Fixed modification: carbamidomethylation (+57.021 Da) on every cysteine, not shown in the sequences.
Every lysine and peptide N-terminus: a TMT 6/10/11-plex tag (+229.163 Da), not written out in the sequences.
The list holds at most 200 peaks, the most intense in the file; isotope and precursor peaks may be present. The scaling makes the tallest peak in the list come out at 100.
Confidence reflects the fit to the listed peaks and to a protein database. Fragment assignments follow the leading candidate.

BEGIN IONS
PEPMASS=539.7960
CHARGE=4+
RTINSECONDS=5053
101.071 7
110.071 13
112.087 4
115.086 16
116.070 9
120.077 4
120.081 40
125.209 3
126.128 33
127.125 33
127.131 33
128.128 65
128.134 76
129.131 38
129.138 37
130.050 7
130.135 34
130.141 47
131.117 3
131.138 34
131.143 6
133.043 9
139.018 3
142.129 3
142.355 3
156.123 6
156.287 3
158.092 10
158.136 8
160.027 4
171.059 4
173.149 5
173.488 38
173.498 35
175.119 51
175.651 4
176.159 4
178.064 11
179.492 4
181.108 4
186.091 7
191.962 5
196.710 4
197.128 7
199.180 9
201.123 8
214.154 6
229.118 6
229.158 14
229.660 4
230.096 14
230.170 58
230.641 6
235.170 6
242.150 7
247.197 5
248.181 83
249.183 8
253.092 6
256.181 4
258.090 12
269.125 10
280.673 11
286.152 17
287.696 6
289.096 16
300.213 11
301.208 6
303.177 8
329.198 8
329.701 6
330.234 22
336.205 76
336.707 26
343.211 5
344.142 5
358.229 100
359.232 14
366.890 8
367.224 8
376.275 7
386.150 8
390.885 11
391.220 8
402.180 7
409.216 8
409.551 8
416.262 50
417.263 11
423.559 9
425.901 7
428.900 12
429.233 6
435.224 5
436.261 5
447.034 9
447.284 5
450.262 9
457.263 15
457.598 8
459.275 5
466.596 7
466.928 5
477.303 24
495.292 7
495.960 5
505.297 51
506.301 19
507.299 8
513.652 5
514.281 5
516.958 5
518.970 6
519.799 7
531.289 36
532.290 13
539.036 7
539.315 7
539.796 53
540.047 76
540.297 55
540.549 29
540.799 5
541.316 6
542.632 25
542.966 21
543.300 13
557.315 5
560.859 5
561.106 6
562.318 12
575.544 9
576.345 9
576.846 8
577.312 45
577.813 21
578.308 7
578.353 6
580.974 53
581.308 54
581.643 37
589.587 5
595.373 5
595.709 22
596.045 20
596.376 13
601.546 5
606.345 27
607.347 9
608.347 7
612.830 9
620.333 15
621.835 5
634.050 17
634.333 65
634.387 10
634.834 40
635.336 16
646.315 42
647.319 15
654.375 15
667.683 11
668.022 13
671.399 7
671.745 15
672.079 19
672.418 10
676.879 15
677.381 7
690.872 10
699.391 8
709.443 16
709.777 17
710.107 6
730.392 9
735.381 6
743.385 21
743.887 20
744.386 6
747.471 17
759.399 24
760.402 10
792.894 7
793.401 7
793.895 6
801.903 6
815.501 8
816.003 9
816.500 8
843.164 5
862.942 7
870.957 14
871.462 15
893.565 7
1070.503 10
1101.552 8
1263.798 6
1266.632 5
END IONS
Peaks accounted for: 175.119: y(1)+, 303.177: y(2)+, 416.262: y(3)+, 531.289: y(4)+, 646.315: y(5)+, 759.399: y(6)+, 1101.552: y(9)+, 743.385: y(12)++, 301.208: b(1)+, 229.158: b(2)++, 671.399: b(4)+, 336.205: b(4)++, 450.262: b(6)++, 390.885: b(8)+++, 428.900: b(9)+++, 699.391: b(10)++, 466.596: b(10)+++, 542.632: b(12)+++, 870.957: b(13)++, 580.974: b(13)+++, 158.092: y(1)-NH3+, 286.152: y(2)-NH3+, 654.375: b(4)-NH3+, 519.799: b(7)-NH3++, 577.312: b(8)-NH3++, 634.333: b(9)-NH3++, 690.872: b(10)-NH3++, 539.796: prec++++, 101.071: Q immonium, 112.087: R-NH3 immonium, 230.170: cleaved tag, 126.128: reporter ion, 127.125: reporter ion, 127.131: reporter ion, 128.128: reporter ion, 128.134: reporter ion, 129.131: reporter ion, 129.138: reporter ion, 130.135: reporter ion, 130.141: reporter ion, 131.138: reporter ion, 131.143: reporter ion, 229.660: b(2)++ 13C, 336.707: b(4)++ 13C, 391.220: b(8)+++ 13C, 417.263: y(3)+ 13C, 429.233: b(9)+++ 13C, 466.928: b(10)+++ 13C, 532.290: y(4)+ 13C, 540.047: prec++++ 13C, 540.297: prec++++ 13C2, 540.549: prec++++ 13C3, 542.966: b(12)+++ 13C, 543.300: b(12)+++ 13C2, 577.813: b(8)-NH3++ 13C, 581.308: b(13)+++ 13C, 581.643: b(13)+++ 13C2, 634.834: b(9)-NH3++ 13C, 635.336: b(9)-NH3++ 13C2, 647.319: y(5)+ 13C, 743.887: y(12)++ 13C, 744.386: y(12)++ 13C2, 760.402: y(6)+ 13C, 871.462: b(13)++ 13C
Top hit: ARVDVERDNLLDDLQR
Confidence: 99%
Next best: none
Theoretical neutral mass: 2155.1548 Da | Precursor error: +0.0 ppm | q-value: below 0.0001

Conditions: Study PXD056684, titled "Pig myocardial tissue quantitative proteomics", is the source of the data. The sample was obtained from Sus scrofa domesticus. Sample conditions: strain: Large White; material: myocardial tissue. Digestion protease: trypsin. Measured on Orbitrap Fusion (HCD).